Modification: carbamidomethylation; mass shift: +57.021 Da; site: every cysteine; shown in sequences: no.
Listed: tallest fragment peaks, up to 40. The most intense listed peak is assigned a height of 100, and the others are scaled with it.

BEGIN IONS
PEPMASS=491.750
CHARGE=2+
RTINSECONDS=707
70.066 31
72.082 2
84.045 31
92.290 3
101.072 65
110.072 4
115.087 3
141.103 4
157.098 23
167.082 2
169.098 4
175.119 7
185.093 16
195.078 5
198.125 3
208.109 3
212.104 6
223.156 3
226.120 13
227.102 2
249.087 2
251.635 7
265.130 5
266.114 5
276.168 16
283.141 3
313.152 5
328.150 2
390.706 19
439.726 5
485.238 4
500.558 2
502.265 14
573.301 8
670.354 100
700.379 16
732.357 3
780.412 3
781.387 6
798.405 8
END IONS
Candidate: SPQPAPETR, probability 99%
Modified residues: none; Calculated mass: 981.4880 Da; Backbone bonds with an ion: 6 of 8; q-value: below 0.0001; Species: Gibberella zeae; Order not fixed by the main ion series: S1-P2, P6-E7
Annotation: 175.119 = y1 +R; 276.168 = y2 +T; 502.265 = y4 +PE; 251.635 = y4²⁺; 573.301 = y5 +A; 670.354 = y6 +P; 185.093 = b2 +SP; 313.152 = b3 +Q; 485.238 = y4-NH3; 781.387 = y7-NH3; 390.706 = y7-H2O²⁺; 439.726 = y8-NH3²⁺; 167.082 = b2-H2O; 157.098 = a2; 141.103 = internal PA-CO; 169.098 = internal PA; 198.125 = internal PQ-CO; 226.120 = internal PQ; 227.102 = internal PE; 328.150 = internal PET; 70.066 = imm P; 84.045 = imm E-H2O; 101.072 = imm Q

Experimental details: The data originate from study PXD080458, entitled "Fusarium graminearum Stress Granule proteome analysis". Material from Fusarium graminearum was analysed. Stress granule-enriched fraction separated by SDS-PAGE; bands excised and trypsin digested; EASY-nLC-1000 with PepMap C18, 90 min gradient; Q Exactive, positive mode, data-dependent top-10 HCD. Recorded for this sample: extract: stress granule-enriched fraction. Enzymatic digestion was performed using trypsin. Recorded on Q Exactive.